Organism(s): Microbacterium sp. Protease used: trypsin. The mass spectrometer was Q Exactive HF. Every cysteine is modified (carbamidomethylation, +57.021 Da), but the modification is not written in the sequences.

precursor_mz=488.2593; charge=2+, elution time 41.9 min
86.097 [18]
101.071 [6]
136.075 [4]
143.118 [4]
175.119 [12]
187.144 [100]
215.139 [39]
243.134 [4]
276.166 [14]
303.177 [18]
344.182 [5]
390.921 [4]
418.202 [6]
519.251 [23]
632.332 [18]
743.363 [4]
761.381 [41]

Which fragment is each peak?
175.119	y1+ +R
303.177	y3+ +AG
418.202	y4+ +D
519.251	y5+ +T
632.332	y6+ +L
761.381	y7+ +E
215.139	b2+ +TL
344.182	b3+ +E
743.363	y7-H2O+
187.144	a2+
243.134	int LE
86.097	imm L/I

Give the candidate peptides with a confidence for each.
TLELTDAGR
Certainty: 99%

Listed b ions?
b2 and b3.

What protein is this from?
Iron dependent repressor, metal binding and dimerization domain protein (PWF71_12635, A0AAJ5SHW0, Microbacterium maritypicum), residues 61 to 69 (shared; other genes: 1).

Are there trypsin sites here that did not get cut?
Zero.

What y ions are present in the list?
y1, y3, y4, y5, y6 and y7.